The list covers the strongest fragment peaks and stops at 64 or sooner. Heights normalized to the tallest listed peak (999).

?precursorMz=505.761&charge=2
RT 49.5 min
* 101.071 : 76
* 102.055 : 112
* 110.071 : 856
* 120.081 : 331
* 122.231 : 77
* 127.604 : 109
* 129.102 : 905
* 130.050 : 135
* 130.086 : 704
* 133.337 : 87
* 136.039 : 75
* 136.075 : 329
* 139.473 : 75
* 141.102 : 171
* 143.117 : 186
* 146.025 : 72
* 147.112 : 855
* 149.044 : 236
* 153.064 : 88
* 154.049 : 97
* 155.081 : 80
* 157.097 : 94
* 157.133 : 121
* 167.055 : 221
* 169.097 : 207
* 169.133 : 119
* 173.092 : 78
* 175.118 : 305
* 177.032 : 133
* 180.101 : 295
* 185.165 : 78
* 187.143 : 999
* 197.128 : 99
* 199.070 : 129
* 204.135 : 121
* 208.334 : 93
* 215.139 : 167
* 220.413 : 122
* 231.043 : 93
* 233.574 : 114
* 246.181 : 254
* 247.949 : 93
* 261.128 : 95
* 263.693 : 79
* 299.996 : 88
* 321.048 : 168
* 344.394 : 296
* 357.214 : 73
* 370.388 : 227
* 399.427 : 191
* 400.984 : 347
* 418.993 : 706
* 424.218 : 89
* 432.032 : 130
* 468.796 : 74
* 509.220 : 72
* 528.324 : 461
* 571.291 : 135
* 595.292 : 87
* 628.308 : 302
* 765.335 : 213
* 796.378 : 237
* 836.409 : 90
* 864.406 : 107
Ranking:
  TLNDAVEVK with a sodium ion in place of a proton (+21.982 Da) (unlocalised) (prob. 30%)
Observed mass: 1009.507 Da
Fragment assignments: 102.055 immonium E | 129.102 y1-H2O | 130.086 y1-NH3 | 147.112 y1 | 187.143 a2 | 197.128 b2-H2O | 215.139 b2 | 246.181 y2 | 357.214 y3-H2O | 765.335 b7 | 796.378 y7 | 836.409 a8 | 864.406 b8

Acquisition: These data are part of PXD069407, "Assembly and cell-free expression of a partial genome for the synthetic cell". Sample conditions: material: cell-free expression reaction (PURE system); time: 16 h at 37 °C; extract: tryptic digest. Digest: trypsin. What were the spectra measured on? Q Exactive.